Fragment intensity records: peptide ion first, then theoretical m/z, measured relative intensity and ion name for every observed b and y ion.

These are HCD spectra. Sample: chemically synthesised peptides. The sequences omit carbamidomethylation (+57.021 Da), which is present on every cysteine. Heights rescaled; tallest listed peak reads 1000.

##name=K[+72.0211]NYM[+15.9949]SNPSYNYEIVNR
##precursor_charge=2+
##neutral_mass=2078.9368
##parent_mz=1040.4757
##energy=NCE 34
# m/z	norm. int.	assignment
1254.611	1000	y10
315.166	333	b2
175.119	302	y1
478.230	285	b3
1455.686	285	y12
907.463	198	y7
501.314	176	y4
1368.654	165	y11
388.230	163	y3
1070.526	124	y8
793.420	115	y6
1157.559	103	y9
289.162	102	y2
630.357	79	y5
625.265	55	b4
1602.722	42	y13
923.393	28	b7

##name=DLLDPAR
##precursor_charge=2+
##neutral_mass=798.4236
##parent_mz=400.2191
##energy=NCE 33
# m/z	norm. int.	assignment
343.209	1000	y3
175.119	206	y1
571.320	176	y5
229.118	138	b2
458.236	112	y4
246.156	15	y2

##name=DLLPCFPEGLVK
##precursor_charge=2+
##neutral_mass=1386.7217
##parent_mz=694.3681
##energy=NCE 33
# m/z	norm. int.	assignment
1046.534	1000	y9
229.118	747	b2
642.382	604	y6
523.771	597	y9^2+
789.451	431	y7
949.481	309	y8
416.287	120	y4
147.113	118	y1
246.181	51	y2
342.202	45	b3
580.313	40	y10^2+
1159.618	34	y10
545.329	26	y5
475.244	22	y8^2+
359.265	16	y3

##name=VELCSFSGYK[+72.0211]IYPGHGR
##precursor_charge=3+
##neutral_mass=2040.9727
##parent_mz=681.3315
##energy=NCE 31
# m/z	norm. int.	assignment
523.274	1000	y5
686.337	702	y6
229.118	685	b2
175.119	341	y1
799.421	335	y7
426.221	177	y4
262.140	175	y5^2+
1219.622	152	y10
500.272	133	y8^2+
232.140	132	y2
999.537	132	y8
1306.654	124	y11
369.199	119	y3
342.202	105	b3
1162.600	54	y9
808.887	49	b13^2+
581.804	46	y9^2+
653.831	42	y11^2+
502.233	42	b4
727.365	39	y12^2+
880.387	39	b8
343.672	36	y6^2+
185.103	35	y3^2+
610.315	32	y10^2+
770.881	29	y13^2+
850.896	19	y14^2+
1540.754	15	y13
1453.722	13	y12
907.438	10	y15^2+
1243.566	2	b10

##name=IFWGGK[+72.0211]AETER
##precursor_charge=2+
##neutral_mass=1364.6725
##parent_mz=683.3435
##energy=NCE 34
# m/z	norm. int.	assignment
919.448	1000	y8
1105.527	710	y9
175.119	505	y1
862.427	324	y7
605.289	249	y5
261.160	130	b2
405.209	110	y3
1252.596	87	y10
805.405	80	y6
534.252	66	y4
553.267	57	y9^2+
304.162	34	y2
481.243	24	b8^2+

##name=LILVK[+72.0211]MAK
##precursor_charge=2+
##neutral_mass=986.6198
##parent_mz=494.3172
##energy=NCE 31
# m/z	norm. int.	assignment
761.459	1000	y6
227.175	399	b2
648.375	311	y5
549.307	302	y4
349.190	125	y3
874.543	95	y7
147.113	80	y1
381.233	73	y6^2+
340.259	61	b3
218.150	39	y2
437.775	5	y7^2+
324.691	5	y5^2+
841.522	3	b7
439.328	3	b4
639.444	2	b5